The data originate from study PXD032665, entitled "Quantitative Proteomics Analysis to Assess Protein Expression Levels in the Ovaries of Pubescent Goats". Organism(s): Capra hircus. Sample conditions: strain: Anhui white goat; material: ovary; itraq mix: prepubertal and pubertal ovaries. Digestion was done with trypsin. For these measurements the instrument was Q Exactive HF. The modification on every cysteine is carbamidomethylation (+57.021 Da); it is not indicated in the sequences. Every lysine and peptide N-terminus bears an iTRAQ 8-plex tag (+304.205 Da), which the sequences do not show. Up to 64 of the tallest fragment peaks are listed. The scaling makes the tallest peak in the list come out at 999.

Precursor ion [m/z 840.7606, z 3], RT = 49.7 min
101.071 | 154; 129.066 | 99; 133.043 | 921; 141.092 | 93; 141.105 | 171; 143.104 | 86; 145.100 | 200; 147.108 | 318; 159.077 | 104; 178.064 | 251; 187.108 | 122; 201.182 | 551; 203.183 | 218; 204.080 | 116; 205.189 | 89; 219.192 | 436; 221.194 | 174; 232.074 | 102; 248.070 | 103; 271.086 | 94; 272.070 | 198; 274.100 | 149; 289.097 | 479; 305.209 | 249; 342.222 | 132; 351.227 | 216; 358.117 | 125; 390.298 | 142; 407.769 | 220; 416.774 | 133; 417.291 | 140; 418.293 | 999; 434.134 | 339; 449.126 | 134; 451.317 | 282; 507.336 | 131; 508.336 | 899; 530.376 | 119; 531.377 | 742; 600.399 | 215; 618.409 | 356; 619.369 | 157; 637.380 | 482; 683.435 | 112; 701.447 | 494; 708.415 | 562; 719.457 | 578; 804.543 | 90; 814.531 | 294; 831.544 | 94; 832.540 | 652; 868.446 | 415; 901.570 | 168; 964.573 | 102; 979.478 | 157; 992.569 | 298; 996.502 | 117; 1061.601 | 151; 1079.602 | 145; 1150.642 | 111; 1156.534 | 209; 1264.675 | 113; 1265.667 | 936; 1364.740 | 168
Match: LLSTLCSADVCQCAEGK
Match confidence: confident
Modified residues: only the fixed ones
Chemical formula: C90[13C]14H178N28[15N]2O35S3
Theoretical neutral mass: 2519.2643 Da
Explained intensity: 72%
Bonds covered: 16 of 16
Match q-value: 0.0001
Protein match: Uncharacterized protein (LOC102189753, A0A452FKE5)
Location: 1558-1574
Species: Capra hircus
Peak identities:
* 418.293 = b1+
* 1265.667 = b9+
* 133.043 = imm. C(cam)
* 508.336 = y2+
* 531.377 = b2+
* 832.540 = b5+
* 719.457 = b4+
* 708.415 = y4+
* 701.447 = b4-H2O+
* 637.380 = y3+
* 289.097 = int CQ
* 868.446 = y5+
* 618.409 = b3+
* 434.134 = int CSAD
* 992.569 = b6+
* 814.531 = b5-H2O+
* 451.317 = y1+
* 305.209 = intact tag
* 600.399 = b3-H2O+
* 1156.534 = y7+
* 1364.740 = b10+
* 619.369 = y3-H2O+
* 979.478 = y6-NH3+
* 101.071 = imm. Q
* 1061.601 = b7-H2O+
* 274.100 = int SAD
* 1079.602 = b7+
* 390.298 = a1+
* 449.126 = int CQC
* 996.502 = y6+
* 204.080 = int CA-CO
* 1150.642 = b8+
* 159.077 = int SA
* 248.070 = int CS
* 964.573 = a6+
* 232.074 = int CA
* 804.543 = a5+